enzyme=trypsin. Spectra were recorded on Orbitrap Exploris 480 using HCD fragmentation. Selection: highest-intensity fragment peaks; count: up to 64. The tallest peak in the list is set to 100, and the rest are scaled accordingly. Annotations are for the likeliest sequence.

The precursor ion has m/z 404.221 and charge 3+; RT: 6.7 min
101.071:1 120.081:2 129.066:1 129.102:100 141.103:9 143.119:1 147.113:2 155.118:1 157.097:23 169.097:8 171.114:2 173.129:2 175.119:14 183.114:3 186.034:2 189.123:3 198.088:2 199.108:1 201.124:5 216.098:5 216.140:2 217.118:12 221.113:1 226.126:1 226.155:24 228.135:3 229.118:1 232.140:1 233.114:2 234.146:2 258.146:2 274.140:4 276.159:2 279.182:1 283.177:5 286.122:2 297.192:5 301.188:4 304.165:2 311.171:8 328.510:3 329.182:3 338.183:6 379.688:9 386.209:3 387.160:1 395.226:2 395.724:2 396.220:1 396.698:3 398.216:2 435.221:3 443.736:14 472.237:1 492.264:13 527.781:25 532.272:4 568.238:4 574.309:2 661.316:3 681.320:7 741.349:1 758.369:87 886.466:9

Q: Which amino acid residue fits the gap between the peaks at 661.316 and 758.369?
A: The two peaks differ by 97.053; this matches proline (P), residue mass 97.053.

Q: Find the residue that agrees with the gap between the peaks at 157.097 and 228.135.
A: It works out to 71.038, which fits alanine (A) (residue mass 71.037).

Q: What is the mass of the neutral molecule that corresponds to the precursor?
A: 1209.641 Da, i.e. (m/z − 1.00728) × 3.

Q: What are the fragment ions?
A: {"175.119": "y1", "304.165": "y2", "532.272": "y4", "661.316": "y5", "758.369": "y6", "379.688": "y6++", "886.466": "y7", "443.736": "y7++", "492.264": "y8++", "328.510": "y8+++", "527.781": "y9++", "157.097": "b2", "228.135": "b3", "741.349": "y6-NH3", "435.221": "y7-NH3++", "129.102": "a2", "398.216": "precursor-H2O+++", "141.103": "int. AP-CO", "143.119": "int. VA-CO", "169.097": "int. AP", "171.114": "int. VA", "201.124": "int. EV-CO", "226.155": "int. PK", "229.118": "int. EV", "297.192": "int. APK"}

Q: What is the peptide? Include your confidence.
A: GVAPKPEEVER 99%